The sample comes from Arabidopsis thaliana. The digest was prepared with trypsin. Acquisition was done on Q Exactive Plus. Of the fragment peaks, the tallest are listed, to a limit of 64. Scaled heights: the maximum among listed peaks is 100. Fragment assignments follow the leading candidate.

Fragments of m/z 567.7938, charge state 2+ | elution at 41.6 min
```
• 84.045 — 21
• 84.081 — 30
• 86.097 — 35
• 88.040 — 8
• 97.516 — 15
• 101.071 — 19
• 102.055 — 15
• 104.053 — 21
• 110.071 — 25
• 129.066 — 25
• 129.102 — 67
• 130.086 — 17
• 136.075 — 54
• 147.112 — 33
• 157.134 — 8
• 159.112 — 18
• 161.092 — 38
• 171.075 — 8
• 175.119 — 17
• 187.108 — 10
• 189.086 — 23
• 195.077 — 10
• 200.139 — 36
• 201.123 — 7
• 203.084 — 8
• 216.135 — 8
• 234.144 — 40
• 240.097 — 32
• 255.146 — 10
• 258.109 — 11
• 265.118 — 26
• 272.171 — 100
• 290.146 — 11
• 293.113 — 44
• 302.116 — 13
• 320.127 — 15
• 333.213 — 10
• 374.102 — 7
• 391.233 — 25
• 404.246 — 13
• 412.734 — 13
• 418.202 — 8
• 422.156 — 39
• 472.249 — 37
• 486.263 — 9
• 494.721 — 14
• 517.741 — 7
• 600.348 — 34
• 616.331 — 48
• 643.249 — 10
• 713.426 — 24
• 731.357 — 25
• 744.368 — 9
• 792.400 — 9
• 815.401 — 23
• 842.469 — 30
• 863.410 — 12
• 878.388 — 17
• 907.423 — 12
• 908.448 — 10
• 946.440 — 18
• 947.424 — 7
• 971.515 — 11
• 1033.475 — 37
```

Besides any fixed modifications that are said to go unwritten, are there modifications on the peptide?
No modifications to list.

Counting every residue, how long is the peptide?
Its length is 9 residues.

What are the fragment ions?
175.119  y1 +R
272.171  y2 +P
472.249  y4 +AE
600.348  y5 +K
713.426  y6 +L
842.469  y7 +E
971.515  y8 +E
486.263  y8²⁺
293.113  b2 +YE
422.156  b3 +E
863.410  b7
255.146  y2-NH3
412.734  y7-H2O²⁺
265.118  a2
84.045  immonium E-H2O
84.081  immonium K-NH3
86.097  immonium L/I
102.055  immonium E
136.075  immonium Y

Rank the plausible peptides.
YEELKAEPR (prob. 0.99)